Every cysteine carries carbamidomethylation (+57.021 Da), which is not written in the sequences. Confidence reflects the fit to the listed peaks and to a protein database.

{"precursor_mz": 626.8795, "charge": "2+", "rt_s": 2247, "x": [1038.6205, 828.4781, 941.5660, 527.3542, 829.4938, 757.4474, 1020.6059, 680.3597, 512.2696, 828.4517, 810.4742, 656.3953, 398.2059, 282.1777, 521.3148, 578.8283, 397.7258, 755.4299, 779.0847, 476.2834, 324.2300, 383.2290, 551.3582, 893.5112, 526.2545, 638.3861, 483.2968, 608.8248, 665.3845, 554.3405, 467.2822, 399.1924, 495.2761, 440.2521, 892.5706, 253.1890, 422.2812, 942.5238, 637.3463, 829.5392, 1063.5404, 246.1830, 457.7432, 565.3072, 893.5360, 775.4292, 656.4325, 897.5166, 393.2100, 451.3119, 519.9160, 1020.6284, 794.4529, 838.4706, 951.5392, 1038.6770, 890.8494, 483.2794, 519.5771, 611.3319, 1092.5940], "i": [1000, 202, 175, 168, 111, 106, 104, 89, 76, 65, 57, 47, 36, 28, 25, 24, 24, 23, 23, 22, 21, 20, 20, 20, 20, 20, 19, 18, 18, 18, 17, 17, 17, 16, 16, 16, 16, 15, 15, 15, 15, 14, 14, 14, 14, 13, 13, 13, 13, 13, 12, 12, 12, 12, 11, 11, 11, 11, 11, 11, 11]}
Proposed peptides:
1. TLPLATEPALVK (prob. 0.99)
Elemental formula: C58H101N13O17
Calculated mass: 1251.7438 Da
Precursor mass error: +0.5 ppm
Residues the ladder does not order: T1-L2, P8-L10, V11-K12
What each peak is:
  1038.6205 y10
  828.4781 y8
  941.5660 y9
  527.3542 y5
  757.4474 y7
  1020.6059 y10-18
  512.2696 PLATE internal
  810.4742 y8-18
  656.3953 y6
  324.2300 LPL internal
  383.2290 PLAT internal
  638.3861 y6-18
  246.1830 y2

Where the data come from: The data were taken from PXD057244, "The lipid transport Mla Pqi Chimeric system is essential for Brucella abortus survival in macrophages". Biological source: Brucella abortus. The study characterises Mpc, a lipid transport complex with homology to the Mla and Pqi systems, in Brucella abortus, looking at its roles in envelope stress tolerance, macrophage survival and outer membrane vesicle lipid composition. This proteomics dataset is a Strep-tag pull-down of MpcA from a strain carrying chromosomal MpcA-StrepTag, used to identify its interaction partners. The enzyme used for digestion was trypsin. The measurements were made on timsTOF Pro.